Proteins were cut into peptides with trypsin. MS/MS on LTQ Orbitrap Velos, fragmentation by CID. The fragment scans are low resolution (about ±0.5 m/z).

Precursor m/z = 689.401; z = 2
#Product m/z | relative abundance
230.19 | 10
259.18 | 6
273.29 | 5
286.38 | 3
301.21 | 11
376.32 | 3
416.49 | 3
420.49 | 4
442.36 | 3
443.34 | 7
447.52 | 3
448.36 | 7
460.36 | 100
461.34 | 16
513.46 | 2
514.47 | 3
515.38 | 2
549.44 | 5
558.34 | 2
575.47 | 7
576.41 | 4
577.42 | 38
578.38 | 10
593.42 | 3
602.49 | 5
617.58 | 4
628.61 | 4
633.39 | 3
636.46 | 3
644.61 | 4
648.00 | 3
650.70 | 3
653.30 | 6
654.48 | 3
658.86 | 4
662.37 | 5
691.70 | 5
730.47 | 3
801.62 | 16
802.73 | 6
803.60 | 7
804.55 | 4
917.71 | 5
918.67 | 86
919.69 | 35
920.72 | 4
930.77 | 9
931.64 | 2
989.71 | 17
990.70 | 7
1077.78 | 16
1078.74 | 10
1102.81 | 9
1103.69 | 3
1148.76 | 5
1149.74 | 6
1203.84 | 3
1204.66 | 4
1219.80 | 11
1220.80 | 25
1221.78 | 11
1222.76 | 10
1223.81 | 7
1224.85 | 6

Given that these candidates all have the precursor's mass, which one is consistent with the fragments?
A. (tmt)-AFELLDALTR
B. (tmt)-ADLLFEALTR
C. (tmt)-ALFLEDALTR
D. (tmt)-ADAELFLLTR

It is A, (tmt)-AFELLDALTR.

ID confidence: 99%
Peak annotations:
460.36 → y4+
575.47 → y5+
801.62 → y7+
930.77 → y8+
1077.78 → y9+
301.21 → b1+
448.36 → b2+
577.42 → b3+
803.60 → b5+
918.67 → b6+
989.71 → b7+
1102.81 → b8+
1203.84 → b9+
259.18 → y2-NH3+
442.36 → y4-H2O+
443.34 → y4-NH3+
558.34 → y5-NH3+
273.29 → a1+
420.49 → a2+
549.44 → a3+
461.34 → y4+ isotope
578.38 → b3+ isotope
802.73 → y7+ isotope
804.55 → b5+ isotope
919.69 → b6+ isotope
931.64 → y8+ isotope
990.70 → b7+ isotope
1078.74 → y9+ isotope
1103.69 → b8+ isotope